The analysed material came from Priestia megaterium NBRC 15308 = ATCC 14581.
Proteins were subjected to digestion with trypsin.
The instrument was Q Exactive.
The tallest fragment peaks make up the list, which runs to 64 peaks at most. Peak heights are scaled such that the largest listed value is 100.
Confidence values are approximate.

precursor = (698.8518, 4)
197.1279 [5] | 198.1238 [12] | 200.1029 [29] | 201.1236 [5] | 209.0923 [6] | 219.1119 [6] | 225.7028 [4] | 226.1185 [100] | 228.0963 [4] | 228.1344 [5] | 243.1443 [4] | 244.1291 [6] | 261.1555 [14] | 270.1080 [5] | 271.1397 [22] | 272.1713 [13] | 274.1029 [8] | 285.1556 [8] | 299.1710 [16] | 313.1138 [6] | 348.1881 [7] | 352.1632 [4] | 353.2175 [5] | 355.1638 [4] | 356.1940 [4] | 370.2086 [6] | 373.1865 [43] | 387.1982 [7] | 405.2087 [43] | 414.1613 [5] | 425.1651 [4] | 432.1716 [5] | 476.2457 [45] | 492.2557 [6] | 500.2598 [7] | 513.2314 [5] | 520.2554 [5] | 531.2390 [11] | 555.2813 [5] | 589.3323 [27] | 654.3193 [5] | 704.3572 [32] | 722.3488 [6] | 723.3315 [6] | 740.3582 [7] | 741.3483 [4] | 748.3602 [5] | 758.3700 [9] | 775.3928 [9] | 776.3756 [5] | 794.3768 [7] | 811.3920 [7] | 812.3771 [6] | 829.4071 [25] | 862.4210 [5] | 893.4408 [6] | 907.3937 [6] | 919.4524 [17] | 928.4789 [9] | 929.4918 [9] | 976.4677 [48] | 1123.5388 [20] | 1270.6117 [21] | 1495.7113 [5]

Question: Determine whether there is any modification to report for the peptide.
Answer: No, there is none to report.

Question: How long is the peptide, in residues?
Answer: Its length is 29 residues.

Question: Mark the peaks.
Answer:
261.1555	y2
348.1881	y3
405.2087	y4
476.2457	y5
589.3323	y6
704.3572	y7
775.3928	y8
862.4210	y9
919.4524	y10
976.4677	y11
1123.5388	y12
1270.6117	y13
1495.7113	y15
748.3602	y15++
432.1716	b5
531.2390	b6
758.3700	b8
829.4071	b9
928.4789	b10
243.1443	y2-H2O
244.1291	y2-NH3
387.1982	y4-H2O
228.0963	b3-H2O
414.1613	b5-H2O
513.2314	b6-H2O
740.3582	b8-H2O
741.3483	b8-NH3
811.3920	b9-H2O
812.3771	b9-NH3
197.1279	int(VP)
198.1238	int(PQ-CO)
200.1029	int(AQ)
226.1185	int(PQ)
228.1344	int(LN)
271.1397	int(AQA)
274.1029	int(SGE)
285.1556	int(NAV)
299.1710	int(LNA)
352.1632	int(FFG)
356.1940	int(NAVA)
370.2086	int(AVAQ)
373.1865	int(PQF)
520.2554	int(PQFF)

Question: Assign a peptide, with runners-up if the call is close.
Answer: ASSGEVLNAVAQAVPQFFGGSADLAGSNK
ID confidence: 99%
Close rivals: n/a